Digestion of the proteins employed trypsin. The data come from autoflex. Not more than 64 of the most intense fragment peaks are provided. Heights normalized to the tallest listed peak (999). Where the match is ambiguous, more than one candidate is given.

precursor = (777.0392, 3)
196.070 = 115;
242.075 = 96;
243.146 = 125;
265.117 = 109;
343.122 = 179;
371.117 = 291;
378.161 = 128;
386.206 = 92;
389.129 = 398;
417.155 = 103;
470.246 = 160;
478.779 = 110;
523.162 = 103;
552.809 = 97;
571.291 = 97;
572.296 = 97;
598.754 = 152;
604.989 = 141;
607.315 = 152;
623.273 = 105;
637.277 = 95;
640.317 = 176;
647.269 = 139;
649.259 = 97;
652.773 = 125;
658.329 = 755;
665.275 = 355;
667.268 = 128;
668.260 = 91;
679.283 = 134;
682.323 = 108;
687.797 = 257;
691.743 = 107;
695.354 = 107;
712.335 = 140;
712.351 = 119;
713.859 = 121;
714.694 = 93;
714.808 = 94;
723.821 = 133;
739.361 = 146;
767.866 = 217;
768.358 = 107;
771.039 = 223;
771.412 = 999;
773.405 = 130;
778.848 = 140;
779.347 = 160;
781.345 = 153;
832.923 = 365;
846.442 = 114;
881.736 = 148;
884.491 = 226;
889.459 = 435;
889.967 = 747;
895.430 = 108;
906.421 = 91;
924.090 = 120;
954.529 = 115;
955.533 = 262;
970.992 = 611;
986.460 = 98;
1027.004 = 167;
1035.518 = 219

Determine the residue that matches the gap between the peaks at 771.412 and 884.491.
Between the peaks lies a gap of 113.079, matching leucine or isoleucine (L/I), for which the residue mass is 113.084.

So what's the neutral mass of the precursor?
2328.096 Da [(m/z − 1.00728) × 3].

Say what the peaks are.
242.08  b3-18
371.12  b4-18
386.21  y6^2
389.13  b4
470.25  y3
571.29  y4
623.27  b11^2
637.28  a6
640.32  y5-18
647.27  b6-18
658.33  y5
665.28  b6
679.28  b12-17^2
687.80  b12^2
712.35  y12^2
714.81  b13-17^2
767.87  y13-17^2
771.04  precursor-18^3
771.41  y6
832.92  y14^2
884.49  y7
889.46  y15^2
889.97  y15^2 iso1
906.42  b8
955.53  y8
970.99  y16^2
1027.00  y17-17^2
1035.52  y17^2

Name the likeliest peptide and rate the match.
DGSEYLIQHDSEAIISTWHK
Conf.: 99%

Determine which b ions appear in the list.
b4, b6, b8, b11 and b12.